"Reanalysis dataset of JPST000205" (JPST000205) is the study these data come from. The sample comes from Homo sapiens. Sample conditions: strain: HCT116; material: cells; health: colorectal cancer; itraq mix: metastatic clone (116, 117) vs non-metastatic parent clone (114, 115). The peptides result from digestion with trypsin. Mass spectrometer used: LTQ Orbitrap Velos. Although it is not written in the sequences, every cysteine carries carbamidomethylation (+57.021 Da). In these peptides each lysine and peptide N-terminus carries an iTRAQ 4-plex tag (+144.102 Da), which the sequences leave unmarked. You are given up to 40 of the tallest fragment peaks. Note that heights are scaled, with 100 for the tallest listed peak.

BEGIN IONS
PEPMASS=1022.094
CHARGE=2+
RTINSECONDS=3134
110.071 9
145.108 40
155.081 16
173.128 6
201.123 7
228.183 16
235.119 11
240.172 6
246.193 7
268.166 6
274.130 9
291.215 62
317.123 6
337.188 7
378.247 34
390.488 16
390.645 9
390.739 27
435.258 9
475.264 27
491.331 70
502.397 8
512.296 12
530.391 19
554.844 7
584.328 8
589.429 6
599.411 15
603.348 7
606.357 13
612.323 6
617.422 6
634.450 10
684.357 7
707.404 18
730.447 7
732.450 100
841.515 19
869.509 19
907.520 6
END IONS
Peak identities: y1 +K (291.215), y2 +S (378.247), y3 +L (491.331), y4 +D (606.357), y5 +T (707.404), y7 +SI (907.520), b2 +IK (530.391), b3 +S (617.422), b4 +D (732.450), b5 +H (869.509), b7++ +PG (512.296), b3-H2O (599.411), b9-H2O++ (603.348), a2 (502.397), a3 (589.429), a5 (841.515), PG internal (155.081), IS-CO internal (173.128), IS internal (201.123), HP internal (235.119), PGI internal (268.166), KSD internal (475.264), KSDH internal (612.323), imm H (110.071), whole tag (145.108)
Possible identities:
1. IKSDHPGISITDLSK (99%)
PTMs: only the fixed ones; Elemental formula: C82[13C]9H155N22[15N]3O27; Cleavages seen: 11 of 14; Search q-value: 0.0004; Protein match: FACT complex subunit SSRP1 (SSRP1, Q08945); Position in protein: 565-579; Organism: Homo sapiens; Residues whose order the peaks leave open: I1-K2, P6-G7, S9-I10